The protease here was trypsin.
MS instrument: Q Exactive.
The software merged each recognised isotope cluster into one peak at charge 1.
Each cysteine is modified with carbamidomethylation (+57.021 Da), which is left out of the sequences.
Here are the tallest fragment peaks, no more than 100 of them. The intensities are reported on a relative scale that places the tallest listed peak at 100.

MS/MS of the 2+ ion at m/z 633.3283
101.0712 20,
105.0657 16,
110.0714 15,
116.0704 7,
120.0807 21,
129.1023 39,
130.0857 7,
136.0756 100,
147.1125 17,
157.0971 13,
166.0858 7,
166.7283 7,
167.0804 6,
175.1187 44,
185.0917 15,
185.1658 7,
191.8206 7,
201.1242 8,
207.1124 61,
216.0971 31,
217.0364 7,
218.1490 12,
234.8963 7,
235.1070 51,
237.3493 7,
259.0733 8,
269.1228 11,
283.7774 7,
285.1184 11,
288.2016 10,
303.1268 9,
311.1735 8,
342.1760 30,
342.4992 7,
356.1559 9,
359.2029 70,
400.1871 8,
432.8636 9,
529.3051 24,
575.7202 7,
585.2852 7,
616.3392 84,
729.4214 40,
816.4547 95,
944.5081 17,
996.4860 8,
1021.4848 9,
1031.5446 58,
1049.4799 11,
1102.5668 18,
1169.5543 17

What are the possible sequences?
YASQSISGIPSR, probability 99%

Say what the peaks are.
| m/z | ion |
|---|---|
| 136.0756 | immonium Y |
| 816.4547 | y8 |
| 616.3392 | y6 |
| 359.2029 | y3 |
| 207.1124 | a2 |
| 1031.5446 | y10 |
| 235.1070 | b2 |
| 175.1187 | y1 |
| 729.4214 | y7 |
| 216.0971 | int SQ |
| 342.1760 | y3-17 |
| 529.3051 | y5 |
| 101.0712 | immonium Q |
| 944.5081 | y9 |
| 185.0917 | int PS |
| 157.0971 | int PS-28 |
| 285.1184 | int SQS-18 |
| 303.1268 | int SQS |
| 201.1242 | int SI |
| 167.0804 | int PS-18 |